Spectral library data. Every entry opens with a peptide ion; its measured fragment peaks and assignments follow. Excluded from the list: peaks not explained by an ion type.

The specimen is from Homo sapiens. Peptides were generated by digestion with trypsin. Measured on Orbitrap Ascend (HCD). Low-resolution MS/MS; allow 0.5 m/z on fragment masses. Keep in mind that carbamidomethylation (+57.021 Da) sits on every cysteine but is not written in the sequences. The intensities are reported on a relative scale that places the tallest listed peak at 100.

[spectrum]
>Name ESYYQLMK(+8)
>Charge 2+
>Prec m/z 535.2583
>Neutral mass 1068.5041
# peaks
	136.09 ... 100 "Imm-Y"
	155.12 ... 15 "y1"
	189.05 ... 6 "a2"
	198.99 ... 7 "b2-18"
	217.01 ... 7 "b2"
	286.16 ... 16 "y2"
	399.29 ... 22 "y3"
	509.34 ... 12 "y4-18"
	510.35 ... 25 "y4-17"
	527.33 ... 20 "y4"
	653.20 ... 5 "b5-18"
	673.42 ... 5 "y5-17"
	690.42 ... 56 "y5"
	853.46 ... 24 "y6"
	940.52 ... 6 "y7"
Assignment confidence: 99%